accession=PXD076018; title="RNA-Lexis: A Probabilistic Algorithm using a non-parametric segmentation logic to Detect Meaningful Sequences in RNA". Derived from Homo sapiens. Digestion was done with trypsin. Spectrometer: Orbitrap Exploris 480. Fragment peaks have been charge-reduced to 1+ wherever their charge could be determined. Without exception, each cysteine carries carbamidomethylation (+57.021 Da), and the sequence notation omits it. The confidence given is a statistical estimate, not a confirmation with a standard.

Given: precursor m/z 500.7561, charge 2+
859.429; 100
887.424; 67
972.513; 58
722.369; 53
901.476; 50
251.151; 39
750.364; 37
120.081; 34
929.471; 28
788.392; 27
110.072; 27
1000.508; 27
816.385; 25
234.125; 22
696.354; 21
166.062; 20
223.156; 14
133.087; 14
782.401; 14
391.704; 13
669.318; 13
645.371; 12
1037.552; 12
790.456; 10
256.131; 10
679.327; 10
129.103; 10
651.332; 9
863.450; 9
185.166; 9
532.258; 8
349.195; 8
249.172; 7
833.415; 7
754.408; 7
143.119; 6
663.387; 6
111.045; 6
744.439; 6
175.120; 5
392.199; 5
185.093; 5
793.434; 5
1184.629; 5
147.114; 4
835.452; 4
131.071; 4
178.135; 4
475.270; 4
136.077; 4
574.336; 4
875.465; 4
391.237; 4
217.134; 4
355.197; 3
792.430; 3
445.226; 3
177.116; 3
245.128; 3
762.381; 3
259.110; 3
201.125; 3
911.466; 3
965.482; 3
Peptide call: LHM[Oxidation]EWIR
Certainty: 90%
Next best: none close
Modified residues: oxidation on M3
Precursor error: +1.6 ppm
Source protein: Uncharacterized protein KIAA1614 (KIAA1614, Q5VZ46)
Residues: 589-595
Protein's organism: Homo sapiens
Peak annotations:
  887.424 y6
  251.151 b2
  750.364 y5
  110.072 immonium H
  1000.508 precursor
  223.156 a2
  175.120 y1